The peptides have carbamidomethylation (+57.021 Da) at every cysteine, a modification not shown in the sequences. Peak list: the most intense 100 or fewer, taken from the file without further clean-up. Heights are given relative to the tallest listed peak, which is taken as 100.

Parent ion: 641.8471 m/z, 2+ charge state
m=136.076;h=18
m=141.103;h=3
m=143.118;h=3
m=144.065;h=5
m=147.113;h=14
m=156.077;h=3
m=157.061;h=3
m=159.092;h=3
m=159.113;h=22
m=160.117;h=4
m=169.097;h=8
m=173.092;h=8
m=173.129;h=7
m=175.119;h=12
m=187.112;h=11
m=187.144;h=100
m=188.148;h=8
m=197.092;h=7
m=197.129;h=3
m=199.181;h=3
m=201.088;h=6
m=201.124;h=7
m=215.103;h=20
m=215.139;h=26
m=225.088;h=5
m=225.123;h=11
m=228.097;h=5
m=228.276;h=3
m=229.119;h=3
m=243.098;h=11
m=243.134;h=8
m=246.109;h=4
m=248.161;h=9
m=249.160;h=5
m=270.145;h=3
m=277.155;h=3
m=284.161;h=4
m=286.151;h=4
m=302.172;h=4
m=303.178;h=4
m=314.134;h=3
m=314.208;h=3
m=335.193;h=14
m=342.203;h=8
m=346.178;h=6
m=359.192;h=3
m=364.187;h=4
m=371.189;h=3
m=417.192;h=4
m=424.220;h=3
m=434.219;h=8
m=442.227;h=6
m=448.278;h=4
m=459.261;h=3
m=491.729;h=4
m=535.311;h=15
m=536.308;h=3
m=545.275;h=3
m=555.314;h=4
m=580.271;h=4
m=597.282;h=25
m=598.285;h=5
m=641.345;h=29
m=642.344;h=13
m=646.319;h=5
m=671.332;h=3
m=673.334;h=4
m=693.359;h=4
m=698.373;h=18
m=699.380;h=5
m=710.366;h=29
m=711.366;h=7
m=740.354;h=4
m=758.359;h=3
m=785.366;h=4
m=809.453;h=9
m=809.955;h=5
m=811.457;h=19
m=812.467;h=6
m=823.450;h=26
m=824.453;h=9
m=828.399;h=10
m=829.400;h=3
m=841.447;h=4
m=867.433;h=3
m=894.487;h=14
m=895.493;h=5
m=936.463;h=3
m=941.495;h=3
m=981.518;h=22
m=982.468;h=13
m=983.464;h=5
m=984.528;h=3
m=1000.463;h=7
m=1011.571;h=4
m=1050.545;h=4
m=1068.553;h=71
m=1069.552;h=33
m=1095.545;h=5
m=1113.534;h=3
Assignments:
mz,ion
175.12,y1
434.22,y3
597.28,y4
710.37,y5
823.45,y6
894.49,y7
981.52,y8
1068.55,y9
215.14,b2
302.17,b3
286.15,y2-17
417.19,y3-17
1050.55,y9-18
197.13,b2-18
284.16,b3-18
371.19,b4-18
442.23,b5-18
555.31,b6-18
187.14,a2
173.13,int(LS-28)
201.12,int(LS)
228.10,int(SSA-18)
246.11,int(SSA)
249.16,int(LY-28)
277.16,int(LY)
359.19,int(LSSA)
136.08,immonium Y
188.15,a2 M+1
598.29,y4 M+1
711.37,y5 M+1
824.45,y6 M+1
895.49,y7 M+1
1069.55,y9 M+1
Putative peptide: TLSSALLYMQR (prob. 99%)
Mods: none | Chemical formula: C56H95N15O17S | Bonds covered: 8 of 10 | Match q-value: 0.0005 | Taxon: Bombyx mori | Precursor neutral mass: 1281.680 Da | Order taken from the database: T1-L2, M9-Q10

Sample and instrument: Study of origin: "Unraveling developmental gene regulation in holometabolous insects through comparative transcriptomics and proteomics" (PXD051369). The sample originates from Bombyx mori. Proteins were digested with trypsin. Note that the data were acquired on Orbitrap Exploris 480 with HCD fragmentation.